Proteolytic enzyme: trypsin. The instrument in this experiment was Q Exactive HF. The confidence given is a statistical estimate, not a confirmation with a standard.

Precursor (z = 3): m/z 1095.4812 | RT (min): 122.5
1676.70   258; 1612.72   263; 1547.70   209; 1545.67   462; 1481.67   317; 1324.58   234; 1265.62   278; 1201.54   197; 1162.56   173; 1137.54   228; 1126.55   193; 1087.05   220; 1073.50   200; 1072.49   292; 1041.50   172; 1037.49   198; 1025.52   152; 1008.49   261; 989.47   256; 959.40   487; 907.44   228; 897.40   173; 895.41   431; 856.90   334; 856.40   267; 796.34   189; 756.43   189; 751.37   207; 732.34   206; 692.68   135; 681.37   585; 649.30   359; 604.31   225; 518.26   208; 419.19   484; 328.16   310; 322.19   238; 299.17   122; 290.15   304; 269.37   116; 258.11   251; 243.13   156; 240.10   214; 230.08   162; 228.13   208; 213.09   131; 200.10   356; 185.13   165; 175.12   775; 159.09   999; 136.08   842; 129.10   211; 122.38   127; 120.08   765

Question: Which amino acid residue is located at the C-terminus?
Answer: The residue is arginine (R).

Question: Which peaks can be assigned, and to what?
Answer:
175.12 y1
290.15 y2
419.19 y3
518.26 y4
649.30 y5
796.34 y6
959.40 y7
1072.49 y8
1201.54 y9
1545.67 y12
1676.70 y13
200.10 b2
328.16 b3
604.31 b5
751.37 b6
732.34 y6-CH4SO
895.41 y7-CH4SO
1008.49 y8-CH4SO
240.10 int EQ-H2O
243.13 int EL
258.11 int EQ
120.08 F immonium
136.08 Y immonium
159.09 W immonium

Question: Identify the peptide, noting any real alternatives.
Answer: AQQYLFDAGEAEVWMSEQELYM[+15.9949]MVEDR (almost certain, 98%)

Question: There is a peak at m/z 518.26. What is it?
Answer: Identity of m/z 518.26: y4 - the last 4 residues (VEDR), charge 1+.

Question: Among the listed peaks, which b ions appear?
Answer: b2, b3, b5 and b6.

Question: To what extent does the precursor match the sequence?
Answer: The deviation from the calculated m/z of 1095.4789 is +2.1 ppm.